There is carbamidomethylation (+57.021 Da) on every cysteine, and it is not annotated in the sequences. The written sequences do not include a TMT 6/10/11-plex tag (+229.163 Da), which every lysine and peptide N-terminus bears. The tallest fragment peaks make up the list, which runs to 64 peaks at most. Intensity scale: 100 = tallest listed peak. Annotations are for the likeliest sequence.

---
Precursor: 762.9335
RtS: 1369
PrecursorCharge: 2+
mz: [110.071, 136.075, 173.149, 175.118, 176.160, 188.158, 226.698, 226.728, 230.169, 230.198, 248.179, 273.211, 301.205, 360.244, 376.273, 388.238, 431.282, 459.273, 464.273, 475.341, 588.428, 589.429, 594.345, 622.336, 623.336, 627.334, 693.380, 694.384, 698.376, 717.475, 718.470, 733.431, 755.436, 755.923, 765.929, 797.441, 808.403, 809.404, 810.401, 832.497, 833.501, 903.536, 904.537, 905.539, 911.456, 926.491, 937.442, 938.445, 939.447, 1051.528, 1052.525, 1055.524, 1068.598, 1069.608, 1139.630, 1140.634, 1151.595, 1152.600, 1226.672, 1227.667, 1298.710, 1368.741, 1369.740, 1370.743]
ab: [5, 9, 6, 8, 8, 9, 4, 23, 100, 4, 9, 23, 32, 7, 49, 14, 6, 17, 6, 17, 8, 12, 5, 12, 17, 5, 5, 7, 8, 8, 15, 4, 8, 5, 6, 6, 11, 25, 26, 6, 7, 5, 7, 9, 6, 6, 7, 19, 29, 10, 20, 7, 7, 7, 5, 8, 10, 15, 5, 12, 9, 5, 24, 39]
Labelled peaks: y1 = 376.273 | y2 = 475.341 | y3 = 588.428 | y4 = 717.475 | y5 = 832.497 | y6 = 903.536 | b1 = 301.205 | b2 = 388.238 | b3 = 459.273 | b4 = 622.336 | b5 = 693.380 | b6 = 808.403 | b7 = 937.442 | a1 = 273.211 | a2 = 360.244 | a3 = 431.282 | a4 = 594.345 | immonium Y = 136.075 | intact tag = 230.169
Proposed peptides: {"ASAYADELVK": 0.99}
Elemental formula: C63[13C]8H115N13[15N]2O21 | Calculated monoisotopic mass: 1523.8601 Da | Matched intensity: 41% | Bonds covered: 9 of 9 | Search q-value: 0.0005 | Measured neutral mass: 1523.852 Da | Order not shown by the fragments: none

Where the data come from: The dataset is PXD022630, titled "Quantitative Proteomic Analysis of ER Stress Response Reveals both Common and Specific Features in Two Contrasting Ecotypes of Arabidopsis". The sample is from Arabidopsis thaliana. Recorded for this sample: material: whole seedlings. Proteolysis: trypsin. Instrument: Q Exactive (fragmentation by HCD).